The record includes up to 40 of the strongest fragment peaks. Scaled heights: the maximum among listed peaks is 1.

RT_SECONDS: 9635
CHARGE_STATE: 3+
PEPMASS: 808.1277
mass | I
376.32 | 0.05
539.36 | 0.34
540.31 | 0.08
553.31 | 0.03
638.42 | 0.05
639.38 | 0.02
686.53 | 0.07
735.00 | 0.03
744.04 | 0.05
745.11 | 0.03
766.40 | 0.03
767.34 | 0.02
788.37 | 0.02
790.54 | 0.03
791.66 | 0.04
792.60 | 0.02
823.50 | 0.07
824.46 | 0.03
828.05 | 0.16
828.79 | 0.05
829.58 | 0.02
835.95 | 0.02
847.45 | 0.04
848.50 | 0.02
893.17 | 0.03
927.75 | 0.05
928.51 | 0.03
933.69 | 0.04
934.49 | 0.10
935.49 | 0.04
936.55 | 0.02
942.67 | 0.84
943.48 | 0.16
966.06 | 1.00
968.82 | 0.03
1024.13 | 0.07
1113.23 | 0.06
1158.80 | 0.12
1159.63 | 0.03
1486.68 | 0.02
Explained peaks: 376.32 is y1 +K[TMT6plex] | 539.36 is y2 +Y | 638.42 is y3 +V | 766.40 is y4 +Q | 823.50 is y5 +G | 847.45 is b5 | 934.49 is b6 +S | 686.53 is b10^2+ | 744.04 is b11^2+ +D | 893.17 is b14^2+ +IGQ | 942.67 is b15^2+ +V | 1024.13 is b16^2+ +Y | 735.00 is b11-H2O^2+ | 791.66 is b12-H2O^2+ | 933.69 is b15-H2O^2+ | 540.31 is y2 M+1 | 639.38 is y3 M+1 | 824.46 is y5 M+1 | 848.50 is b5 M+1 | 935.49 is b6 M+1
Ranked matches:
1. [TMT6plex]-LEFDLSPLNLDIGQVYK[TMT6plex] 0.99
Chemical formula: C107[13C]8H182N22[15N]2O32 | Monoisotopic mass: 2421.3561 Da | Precursor error: +2.1 ppm | Share of listed intensity explained: 51% | Backbone bonds with an ion: 9 of 16 | Protein: L-aminoadipate-semialdehyde dehydrogenase-phosphopantetheinyl transferase (AASDHPPT, Q9NRN7) | Location: 198-214 | Residues whose order the peaks leave open: L1-L5, P7-L10

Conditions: The sample material stems from Homo sapiens. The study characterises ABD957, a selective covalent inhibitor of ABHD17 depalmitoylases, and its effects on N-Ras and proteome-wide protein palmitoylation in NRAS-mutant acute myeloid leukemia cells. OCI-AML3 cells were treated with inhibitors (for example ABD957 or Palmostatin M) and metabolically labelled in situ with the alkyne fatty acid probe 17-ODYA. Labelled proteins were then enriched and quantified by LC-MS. Sample conditions: strain: OCI-AML3; material: cells. Protein cleavage by trypsin. Fragmentation: CID. Fragments were measured at unit resolution, so match them within 0.5 m/z.